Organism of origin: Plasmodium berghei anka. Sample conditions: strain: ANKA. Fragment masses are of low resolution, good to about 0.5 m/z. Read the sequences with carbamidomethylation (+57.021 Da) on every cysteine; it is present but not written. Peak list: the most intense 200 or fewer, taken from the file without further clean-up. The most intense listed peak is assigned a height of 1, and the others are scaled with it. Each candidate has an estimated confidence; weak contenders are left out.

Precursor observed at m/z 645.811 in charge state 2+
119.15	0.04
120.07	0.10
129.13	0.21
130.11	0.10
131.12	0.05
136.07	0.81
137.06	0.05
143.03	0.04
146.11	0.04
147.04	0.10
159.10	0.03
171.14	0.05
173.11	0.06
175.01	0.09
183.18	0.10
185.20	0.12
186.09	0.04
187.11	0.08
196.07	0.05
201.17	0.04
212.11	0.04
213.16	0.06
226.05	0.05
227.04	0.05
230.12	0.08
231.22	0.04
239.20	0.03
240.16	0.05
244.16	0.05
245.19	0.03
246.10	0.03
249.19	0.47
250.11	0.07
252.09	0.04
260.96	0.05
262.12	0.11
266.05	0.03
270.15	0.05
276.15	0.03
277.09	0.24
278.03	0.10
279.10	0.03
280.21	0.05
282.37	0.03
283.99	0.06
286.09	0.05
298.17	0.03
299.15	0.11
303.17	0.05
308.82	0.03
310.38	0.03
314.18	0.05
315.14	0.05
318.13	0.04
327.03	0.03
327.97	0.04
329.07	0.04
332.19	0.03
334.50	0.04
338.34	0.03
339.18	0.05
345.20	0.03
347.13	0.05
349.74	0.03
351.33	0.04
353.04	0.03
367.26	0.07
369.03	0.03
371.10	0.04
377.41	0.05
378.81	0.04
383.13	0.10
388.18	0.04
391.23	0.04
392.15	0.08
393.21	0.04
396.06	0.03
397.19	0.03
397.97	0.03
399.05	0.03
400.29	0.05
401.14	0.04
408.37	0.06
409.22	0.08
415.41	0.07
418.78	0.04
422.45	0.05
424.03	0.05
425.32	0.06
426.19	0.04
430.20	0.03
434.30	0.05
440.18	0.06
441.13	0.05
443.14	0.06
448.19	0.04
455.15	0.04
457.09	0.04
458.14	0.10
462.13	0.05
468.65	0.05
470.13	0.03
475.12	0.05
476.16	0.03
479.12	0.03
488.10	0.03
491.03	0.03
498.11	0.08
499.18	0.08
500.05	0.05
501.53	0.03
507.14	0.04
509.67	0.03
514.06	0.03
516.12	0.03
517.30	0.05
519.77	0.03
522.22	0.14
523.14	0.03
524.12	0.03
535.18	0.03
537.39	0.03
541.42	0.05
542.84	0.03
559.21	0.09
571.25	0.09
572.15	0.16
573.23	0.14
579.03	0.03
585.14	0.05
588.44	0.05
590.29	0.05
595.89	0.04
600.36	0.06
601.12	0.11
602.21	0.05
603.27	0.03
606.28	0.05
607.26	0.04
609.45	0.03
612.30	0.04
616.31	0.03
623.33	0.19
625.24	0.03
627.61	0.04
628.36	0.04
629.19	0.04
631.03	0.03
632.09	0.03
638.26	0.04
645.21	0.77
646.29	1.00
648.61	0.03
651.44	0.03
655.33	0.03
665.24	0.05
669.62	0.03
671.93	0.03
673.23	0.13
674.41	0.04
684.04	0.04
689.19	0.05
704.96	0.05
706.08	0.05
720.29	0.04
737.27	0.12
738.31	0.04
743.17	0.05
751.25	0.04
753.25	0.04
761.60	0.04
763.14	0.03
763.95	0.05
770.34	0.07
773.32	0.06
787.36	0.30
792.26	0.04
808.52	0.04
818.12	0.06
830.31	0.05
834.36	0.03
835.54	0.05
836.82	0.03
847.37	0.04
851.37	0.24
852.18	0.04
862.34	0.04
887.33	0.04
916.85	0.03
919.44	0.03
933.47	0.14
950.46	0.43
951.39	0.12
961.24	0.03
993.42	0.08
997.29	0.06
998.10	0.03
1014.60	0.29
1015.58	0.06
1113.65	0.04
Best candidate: LYYNNTIM(ox)SR
Probability: 99%
Elemental formula: C56H87N15O18S | Matched intensity: 21% | Bond coverage: 8 of 9
Ion assignments:
* 136.07 = immonium Y
* 249.19 = a2
* 1014.60 = y8
* 277.09 = b2
* 851.37 = y7
* 623.33 = y5
* 522.22 = y4
* 737.27 = y6
* 262.12 = y2
* 175.01 = y1
* 409.22 = y3
* 392.15 = y3-17
* 1015.58 = y8 iso1
* 440.18 = b3
* 738.31 = y6 iso1
* 852.18 = y7 iso1
* 523.14 = y4 iso1